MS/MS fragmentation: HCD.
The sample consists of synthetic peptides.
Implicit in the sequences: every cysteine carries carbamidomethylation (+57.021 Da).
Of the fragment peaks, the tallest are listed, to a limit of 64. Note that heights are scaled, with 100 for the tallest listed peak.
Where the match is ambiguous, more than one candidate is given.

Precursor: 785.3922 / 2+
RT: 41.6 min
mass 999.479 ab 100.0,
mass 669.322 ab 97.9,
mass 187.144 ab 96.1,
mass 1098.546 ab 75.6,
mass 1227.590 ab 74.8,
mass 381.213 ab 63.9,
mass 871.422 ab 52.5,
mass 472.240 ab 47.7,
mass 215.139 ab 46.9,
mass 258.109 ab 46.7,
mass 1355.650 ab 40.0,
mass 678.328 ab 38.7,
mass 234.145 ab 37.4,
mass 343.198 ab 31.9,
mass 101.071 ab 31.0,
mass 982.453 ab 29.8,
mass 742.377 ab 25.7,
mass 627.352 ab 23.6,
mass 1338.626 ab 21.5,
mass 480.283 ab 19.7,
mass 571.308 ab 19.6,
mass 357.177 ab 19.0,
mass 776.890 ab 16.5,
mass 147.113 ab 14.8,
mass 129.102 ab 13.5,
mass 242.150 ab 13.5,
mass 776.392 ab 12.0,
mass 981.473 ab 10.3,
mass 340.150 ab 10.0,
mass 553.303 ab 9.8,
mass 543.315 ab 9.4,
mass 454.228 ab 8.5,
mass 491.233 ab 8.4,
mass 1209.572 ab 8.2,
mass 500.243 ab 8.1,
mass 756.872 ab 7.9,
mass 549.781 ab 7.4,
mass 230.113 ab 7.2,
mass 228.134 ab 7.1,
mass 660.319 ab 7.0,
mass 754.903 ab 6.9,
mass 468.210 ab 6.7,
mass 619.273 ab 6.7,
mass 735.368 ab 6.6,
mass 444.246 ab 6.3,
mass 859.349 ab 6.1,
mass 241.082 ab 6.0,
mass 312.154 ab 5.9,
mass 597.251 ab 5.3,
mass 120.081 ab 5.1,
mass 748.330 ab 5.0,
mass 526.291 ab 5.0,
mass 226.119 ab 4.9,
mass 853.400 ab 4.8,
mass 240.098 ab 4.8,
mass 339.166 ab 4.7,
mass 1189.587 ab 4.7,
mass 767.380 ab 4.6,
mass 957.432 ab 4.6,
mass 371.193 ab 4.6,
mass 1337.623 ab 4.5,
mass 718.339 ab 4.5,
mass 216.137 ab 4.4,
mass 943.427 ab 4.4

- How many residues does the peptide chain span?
  It has 13 residues.

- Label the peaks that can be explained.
  999.48 -> y8, 669.32 -> y11-H2O++, 187.14 -> a2, 1098.55 -> y9, 1227.59 -> y10, 381.21 -> y3, 871.42 -> y7, 472.24 -> b4, 215.14 -> b2, 258.11 -> int. QE, 1355.65 -> y11, 678.33 -> y11++, 234.15 -> y2, 343.20 -> b3, 101.07 -> Q immonium, 982.45 -> y8-NH3, 742.38 -> y6, 627.35 -> y5, 1338.63 -> y11-NH3, 480.28 -> y4, 571.31 -> b5, 357.18 -> int. QEV, 776.89 -> precursor-H2O++ M+1, 147.11 -> y1, 129.10 -> y1-H2O, 242.15 -> int. LQ, 776.39 -> precursor-H2O++, 981.47 -> y8-H2O, 553.30 -> b5-H2O, 543.32 -> a5, 454.23 -> b4-H2O, 491.23 -> y8-H2O++, 1209.57 -> y10-H2O, 500.24 -> y8++, 549.78 -> y9++, 230.11 -> int. QE-CO, 228.13 -> int. VQ, 444.25 -> a4, 120.08 -> F immonium, 240.10 -> int. QE-H2O, 339.17 -> int. QEV-H2O, 371.19 -> int. LQE, 216.14 -> y2-H2O

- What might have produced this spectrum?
    TLQEVQEDFVFSK: confident

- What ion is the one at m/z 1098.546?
  The signal at m/z 1098.546 corresponds to y9, namely the last 9 residues (VQEDFVFSK), charge 1+.

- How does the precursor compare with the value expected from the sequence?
  Theoretical m/z = 785.3934, thus error = -1.5 ppm.

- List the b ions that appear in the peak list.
  b2, b3, b4 and b5.